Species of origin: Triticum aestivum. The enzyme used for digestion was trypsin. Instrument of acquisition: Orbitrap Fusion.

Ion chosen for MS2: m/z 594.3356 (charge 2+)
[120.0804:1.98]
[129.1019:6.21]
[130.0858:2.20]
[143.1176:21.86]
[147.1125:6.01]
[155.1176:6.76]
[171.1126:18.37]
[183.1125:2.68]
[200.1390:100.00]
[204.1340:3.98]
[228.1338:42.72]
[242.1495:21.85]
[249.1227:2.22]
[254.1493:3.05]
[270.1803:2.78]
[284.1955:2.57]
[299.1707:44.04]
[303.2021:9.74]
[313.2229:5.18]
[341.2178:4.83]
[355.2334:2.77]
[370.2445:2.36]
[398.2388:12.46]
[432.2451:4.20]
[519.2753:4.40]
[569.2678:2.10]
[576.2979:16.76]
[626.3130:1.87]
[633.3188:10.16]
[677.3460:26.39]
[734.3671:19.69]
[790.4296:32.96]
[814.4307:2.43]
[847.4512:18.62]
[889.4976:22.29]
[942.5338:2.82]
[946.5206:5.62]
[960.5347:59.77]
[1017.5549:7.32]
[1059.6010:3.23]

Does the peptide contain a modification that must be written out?
Yes. Mods: carbamidomethylation on the N-terminus.

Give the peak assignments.
- a2, 200.1390
- y10, 960.5347
- b3, 299.1707
- b2, 228.1338
- y8, 790.4296
- y7, 677.3460
- y9, 889.4976
- int. VA-CO, 143.1176
- int. VA, 171.1126
- y6, 576.2979
- b4, 398.2388
- y3, 303.2021
- y1-H2O, 129.1019
- y1, 147.1125
- y5, 519.2753
- y4, 432.2451
- y11, 1059.6010
- int. VAV, 270.1803
- int. AVL, 284.1955
- a4, 370.2445
- y1-NH3, 130.0858

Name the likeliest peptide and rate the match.
[+57.0215]-AVAVLTGSEGVK - good

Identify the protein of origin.
Superoxide dismutase [Cu-Zn] (A0A3B6ASA5), residues 9 to 20 (other genes whose proteins hold it: 3).